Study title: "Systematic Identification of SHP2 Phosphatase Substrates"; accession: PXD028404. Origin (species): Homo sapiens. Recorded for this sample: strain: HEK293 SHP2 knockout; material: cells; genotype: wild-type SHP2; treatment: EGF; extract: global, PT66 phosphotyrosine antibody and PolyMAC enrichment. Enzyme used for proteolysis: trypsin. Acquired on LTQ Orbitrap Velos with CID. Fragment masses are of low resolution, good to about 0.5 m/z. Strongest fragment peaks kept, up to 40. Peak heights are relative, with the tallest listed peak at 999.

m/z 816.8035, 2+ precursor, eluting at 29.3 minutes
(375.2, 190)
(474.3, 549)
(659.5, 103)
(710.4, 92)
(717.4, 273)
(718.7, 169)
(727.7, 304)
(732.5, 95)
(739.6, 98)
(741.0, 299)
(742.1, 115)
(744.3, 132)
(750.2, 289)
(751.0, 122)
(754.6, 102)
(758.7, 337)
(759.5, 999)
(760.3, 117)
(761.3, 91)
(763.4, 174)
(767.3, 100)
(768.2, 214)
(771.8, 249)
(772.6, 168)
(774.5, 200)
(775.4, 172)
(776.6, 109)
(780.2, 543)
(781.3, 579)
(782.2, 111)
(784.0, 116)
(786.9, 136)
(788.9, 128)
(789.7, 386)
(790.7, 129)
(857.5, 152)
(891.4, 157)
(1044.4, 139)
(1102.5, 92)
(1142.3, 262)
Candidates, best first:
1) QADSEM(ox)T(ph)GY(ph)VVTR: 80%
2) QADS(ph)EM(ox)TGY(ph)VVTR: 20%
The site of the modification is ambiguous.
Species: Homo sapiens
Fragment matches for the first candidate: {"y3 +VTR": 375.2, "y4 +V": 474.3, "y5 +Y(ph)": 717.4, "y6 +G": 774.5, "y8 +M(ox)T(ph)": 1102.5, "y7-H3PO4": 857.5, "b9-NH3": 1142.3, "p-H3PO4^2": 768.2}